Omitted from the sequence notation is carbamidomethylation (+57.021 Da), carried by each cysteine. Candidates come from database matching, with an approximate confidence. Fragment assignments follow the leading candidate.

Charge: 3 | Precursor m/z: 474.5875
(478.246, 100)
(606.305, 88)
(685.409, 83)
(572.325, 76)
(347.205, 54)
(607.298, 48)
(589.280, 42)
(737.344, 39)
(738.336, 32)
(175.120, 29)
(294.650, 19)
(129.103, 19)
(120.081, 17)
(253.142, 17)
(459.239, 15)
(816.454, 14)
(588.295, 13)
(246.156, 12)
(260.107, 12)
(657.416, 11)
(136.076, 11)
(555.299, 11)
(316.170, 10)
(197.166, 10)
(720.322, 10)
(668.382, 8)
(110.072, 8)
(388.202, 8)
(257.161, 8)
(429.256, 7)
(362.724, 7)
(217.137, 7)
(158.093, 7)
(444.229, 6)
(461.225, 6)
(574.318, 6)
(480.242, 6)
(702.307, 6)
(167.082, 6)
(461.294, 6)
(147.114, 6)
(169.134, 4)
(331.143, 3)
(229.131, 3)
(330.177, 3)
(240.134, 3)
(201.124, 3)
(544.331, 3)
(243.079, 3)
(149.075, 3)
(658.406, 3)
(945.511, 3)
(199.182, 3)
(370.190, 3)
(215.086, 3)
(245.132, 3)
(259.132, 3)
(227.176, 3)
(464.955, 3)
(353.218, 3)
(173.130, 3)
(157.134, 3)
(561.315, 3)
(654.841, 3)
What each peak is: 158.093 = y1-NH3; 175.120 = y1; 199.182 = int. LL-CO; 217.137 = int. LM-CO; 227.176 = int. LL; 229.131 = y2-NH3; 240.134 = b2-NH3; 245.132 = int. LM; 246.156 = y2; 257.161 = b2; 260.107 = int. QM; 294.650 = y5-H2O++; 316.170 = int. MAL; 330.177 = y3-NH3; 331.143 = int. QMA; 347.205 = y3; 370.190 = b3-H2O; 388.202 = b3; 429.256 = int. MALL; 444.229 = int. QMAL; 459.239 = b4; 478.246 = y4; 544.331 = a5; 555.299 = b5-NH3; 572.325 = b5; 588.295 = y5-H2O; 589.280 = y5-NH3; 606.305 = y5; 657.416 = a6; 668.382 = b6-NH3; 685.409 = b6; 720.322 = y6-NH3; 737.344 = y6; 816.454 = b7; 945.511 = y8-H2O
Best match: KQMALLMQMTAR - 99%
Theoretical neutral mass: 1420.7353 Da; Source protein: Ankyrin repeat domain-containing protein 12 (ANKRD12, Q6UB98); Taxon: Homo sapiens; Measured neutral mass: 1420.741 Da

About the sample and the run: Sample species: Homo sapiens. The digest was prepared with trypsin. For these spectra the fragmentation method was HCD.